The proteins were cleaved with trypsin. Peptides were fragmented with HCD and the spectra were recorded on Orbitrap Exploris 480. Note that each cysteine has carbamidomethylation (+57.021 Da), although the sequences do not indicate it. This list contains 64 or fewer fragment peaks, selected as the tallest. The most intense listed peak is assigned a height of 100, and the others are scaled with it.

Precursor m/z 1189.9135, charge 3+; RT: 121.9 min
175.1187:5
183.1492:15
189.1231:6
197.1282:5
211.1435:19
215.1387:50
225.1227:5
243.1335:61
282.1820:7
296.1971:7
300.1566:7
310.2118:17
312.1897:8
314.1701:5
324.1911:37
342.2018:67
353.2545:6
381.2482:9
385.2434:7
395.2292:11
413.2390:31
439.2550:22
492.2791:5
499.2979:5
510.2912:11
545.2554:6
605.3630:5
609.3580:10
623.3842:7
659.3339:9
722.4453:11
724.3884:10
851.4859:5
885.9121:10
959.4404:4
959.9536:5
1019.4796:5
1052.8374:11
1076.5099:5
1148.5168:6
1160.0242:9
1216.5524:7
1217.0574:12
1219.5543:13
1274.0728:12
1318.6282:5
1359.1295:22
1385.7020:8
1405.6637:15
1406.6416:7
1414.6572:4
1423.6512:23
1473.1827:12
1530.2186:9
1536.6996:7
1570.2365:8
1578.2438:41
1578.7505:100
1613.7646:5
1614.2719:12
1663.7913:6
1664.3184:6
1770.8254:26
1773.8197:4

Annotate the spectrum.
mz,ion
175.1187,y1
499.2979,y5
659.3339,y6
1019.4796,y9
1148.5168,y10
1219.5543,y11
1318.6282,y12
1405.6637,y13
1536.6996,y14
1770.8254,y16
885.9121,y16²⁺
959.4404,y17²⁺
1160.0242,y21²⁺
1216.5524,y22²⁺
1274.0728,y23²⁺
1359.1295,y25²⁺
1423.6512,y26²⁺
1473.1827,y27²⁺
1578.2438,y29²⁺
1613.7646,y30²⁺
243.1335,b2
342.2018,b3
413.2390,b4
510.2912,b5
623.3842,b6
722.4453,b7
851.4859,b8
1414.6572,y26-H2O²⁺
225.1227,b2-H2O
324.1911,b3-H2O
395.2292,b4-H2O
492.2791,b5-H2O
605.3630,b6-H2O
215.1387,a2
385.2434,a4
183.1492,int. PL-CO
197.1282,int. VP
211.1435,int. PL
282.1820,int. APL
300.1566,int. EGL
310.2118,int. PLV
381.2482,int. IVAP
439.2550,int. PLVE
609.3580,int. PLVEGL
1217.0574,y22²⁺+i
1578.7505,y29²⁺+i
1614.2719,y30²⁺+i

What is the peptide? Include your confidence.
EIVAPLVEGLDLSNEAFPHMSVAECTVCGVPAR (prob. 99%)

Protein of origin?
Sarcosine oxidase alpha subunit (soxA1, Q1MBS1, Rhizobium johnstonii), residues 772 to 804; the same sequence is also encoded elsewhere (other genes: 16).

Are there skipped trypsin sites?
None present.